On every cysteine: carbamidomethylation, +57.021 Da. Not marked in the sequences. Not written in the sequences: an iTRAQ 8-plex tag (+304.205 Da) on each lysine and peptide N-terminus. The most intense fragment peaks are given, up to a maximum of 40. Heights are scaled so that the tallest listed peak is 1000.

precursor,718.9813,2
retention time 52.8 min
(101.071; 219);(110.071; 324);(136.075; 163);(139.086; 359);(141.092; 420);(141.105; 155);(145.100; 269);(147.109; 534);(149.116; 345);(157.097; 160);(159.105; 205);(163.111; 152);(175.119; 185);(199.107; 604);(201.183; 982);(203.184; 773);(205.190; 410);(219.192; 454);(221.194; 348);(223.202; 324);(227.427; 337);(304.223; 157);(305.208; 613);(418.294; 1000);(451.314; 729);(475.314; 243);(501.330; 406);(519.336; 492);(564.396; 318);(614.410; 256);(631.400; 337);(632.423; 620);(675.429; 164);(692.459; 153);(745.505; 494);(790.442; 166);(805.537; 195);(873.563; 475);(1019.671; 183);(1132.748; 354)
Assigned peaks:
  451.314 y1
  564.396 y2
  692.459 y3
  805.537 y4
  1019.671 y6
  418.294 b1
  519.336 b2
  632.423 b3
  745.505 b4
  873.563 b5
  675.429 y3-17
  501.330 b2-18
  614.410 b3-18
  101.071 Q immonium
  305.208 intact tag
Best candidate: LTLLQLK
Probability: 0.99
Lower-ranked matches: none
PTMs: only the fixed ones
Elemental formula: C53[13C]14H121N15[15N]2O16
Calculated mass: 1435.9588 Da
Mass error: -7.4 ppm
Share of listed intensity explained: 42%
Observed mass: 1435.948 Da

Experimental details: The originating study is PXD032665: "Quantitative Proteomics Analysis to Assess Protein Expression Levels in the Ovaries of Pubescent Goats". Organism: Capra hircus. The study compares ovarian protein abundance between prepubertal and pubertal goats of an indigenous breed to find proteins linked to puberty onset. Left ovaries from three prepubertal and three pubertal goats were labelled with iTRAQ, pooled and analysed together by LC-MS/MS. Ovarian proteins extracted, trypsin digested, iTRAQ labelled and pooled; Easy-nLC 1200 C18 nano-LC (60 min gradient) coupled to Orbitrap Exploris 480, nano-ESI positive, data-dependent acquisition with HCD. The protein sample was treated with trypsin for digestion.